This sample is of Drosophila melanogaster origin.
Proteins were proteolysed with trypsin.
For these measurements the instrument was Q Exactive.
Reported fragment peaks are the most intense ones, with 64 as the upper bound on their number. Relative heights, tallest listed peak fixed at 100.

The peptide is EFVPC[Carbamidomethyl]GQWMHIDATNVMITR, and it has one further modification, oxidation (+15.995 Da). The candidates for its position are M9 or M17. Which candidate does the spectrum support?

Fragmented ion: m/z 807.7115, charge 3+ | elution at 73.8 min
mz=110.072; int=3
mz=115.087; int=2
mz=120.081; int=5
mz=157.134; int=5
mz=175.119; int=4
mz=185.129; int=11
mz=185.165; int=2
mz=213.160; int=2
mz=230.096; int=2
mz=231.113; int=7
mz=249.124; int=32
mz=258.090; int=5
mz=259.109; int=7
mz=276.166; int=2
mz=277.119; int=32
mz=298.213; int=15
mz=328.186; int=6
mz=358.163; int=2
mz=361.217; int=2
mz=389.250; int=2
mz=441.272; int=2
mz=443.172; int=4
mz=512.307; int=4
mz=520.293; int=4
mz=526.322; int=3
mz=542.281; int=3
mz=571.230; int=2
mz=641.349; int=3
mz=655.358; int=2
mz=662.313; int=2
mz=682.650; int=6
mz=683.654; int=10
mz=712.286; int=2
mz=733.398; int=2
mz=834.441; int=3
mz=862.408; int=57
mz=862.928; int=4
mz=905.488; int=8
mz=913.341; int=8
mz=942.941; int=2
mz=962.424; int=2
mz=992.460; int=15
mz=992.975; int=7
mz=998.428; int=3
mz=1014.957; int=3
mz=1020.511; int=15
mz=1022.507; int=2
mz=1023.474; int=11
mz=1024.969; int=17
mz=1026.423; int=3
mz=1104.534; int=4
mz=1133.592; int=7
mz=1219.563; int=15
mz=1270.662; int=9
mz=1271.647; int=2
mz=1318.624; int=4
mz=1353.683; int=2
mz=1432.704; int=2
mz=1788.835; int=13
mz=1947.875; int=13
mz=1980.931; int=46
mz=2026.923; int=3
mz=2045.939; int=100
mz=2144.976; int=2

Site assignment: M9 (EFVPC[Carbamidomethyl]GQWM[Oxidation]HIDATNVMITR). It is M9, and not M17, that fits y8 at 905.488, y9 at 1020.511 and y11 at 1270.662.

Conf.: 99%
Fragment assignments: 110.07 = imm H, 120.08 = imm F, 175.12 = y1, 230.10 = internal PC[Carbamidomethyl]-CO, 249.12 = a2, 258.09 = internal PC[Carbamidomethyl], 259.11 = b2-H2O, 276.17 = y2, 277.12 = b2, 389.25 = y3, 443.17 = internal PC[Carbamidomethyl]GQ, 520.29 = y4, 682.65 = y17+++, 733.40 = y6, 834.44 = y7, 905.49 = y8, 1014.96 = y17-NH3++, 1020.51 = y9, 1023.47 = y17++, 1133.59 = y10, 1270.66 = y11, 1788.84 = y15, 2045.94 = y17, 2144.98 = y18
Probable second peptide in the scan: AILVDLEPGTMDSVR [z=2] - 185.13 = b2, 298.21 = b3, 361.22 = y3, 512.31 = b5, 862.41 = y8, 1104.53 = y10, 1219.56 = y11, 1318.62 = y12